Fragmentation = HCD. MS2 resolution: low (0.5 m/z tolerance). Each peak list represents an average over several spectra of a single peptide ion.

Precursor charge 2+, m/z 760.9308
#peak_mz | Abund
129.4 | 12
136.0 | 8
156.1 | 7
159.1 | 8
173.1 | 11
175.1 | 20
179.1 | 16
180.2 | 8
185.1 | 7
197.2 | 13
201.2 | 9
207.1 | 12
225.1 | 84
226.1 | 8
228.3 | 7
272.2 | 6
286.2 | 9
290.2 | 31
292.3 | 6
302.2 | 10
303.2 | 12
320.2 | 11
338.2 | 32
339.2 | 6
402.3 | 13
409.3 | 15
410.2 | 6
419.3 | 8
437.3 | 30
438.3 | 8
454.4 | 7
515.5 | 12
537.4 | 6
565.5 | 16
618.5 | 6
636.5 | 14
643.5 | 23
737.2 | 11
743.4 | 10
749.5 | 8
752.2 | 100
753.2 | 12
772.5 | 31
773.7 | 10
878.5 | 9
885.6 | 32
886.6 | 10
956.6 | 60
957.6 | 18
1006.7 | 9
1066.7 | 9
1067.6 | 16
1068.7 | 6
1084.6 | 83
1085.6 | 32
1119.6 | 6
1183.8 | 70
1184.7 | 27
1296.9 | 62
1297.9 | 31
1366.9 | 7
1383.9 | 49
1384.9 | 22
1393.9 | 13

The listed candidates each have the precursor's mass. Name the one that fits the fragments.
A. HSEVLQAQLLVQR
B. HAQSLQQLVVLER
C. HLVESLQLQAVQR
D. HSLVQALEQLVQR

D

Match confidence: 0.99
Assignments: y1 175.1 | a2 197.2 | b2-H2O 207.1 | b2 225.1 | y2-NH3 286.2 | y2 303.2 | b3-H2O 320.2 | b3 338.2 | y3 402.3 | a4 409.3 | b4-H2O 419.3 | b4 437.3 | b4 isotope 438.3 | y4 515.5 | a5 537.4 | b5 565.5 | b6-H2O 618.5 | b6 636.5 | y5 643.5 | b7 749.5 | precursor-H2O^2+ 752.2 | y6 772.5 | y6 isotope 773.7 | b8 878.5 | y7 885.6 | y7 isotope 886.6 | y8 956.6 | y8 isotope 957.6 | b9 1006.7 | y9-H2O 1066.7 | y9-NH3 1067.6 | y9-NH3 isotope 1068.7 | y9 1084.6 | y9 isotope 1085.6 | b10 1119.6 | y10 1183.8 | y10 isotope 1184.7 | y11 1296.9 | y11 isotope 1297.9 | y12-NH3 1366.9 | y12 1383.9 | y12 isotope 1384.9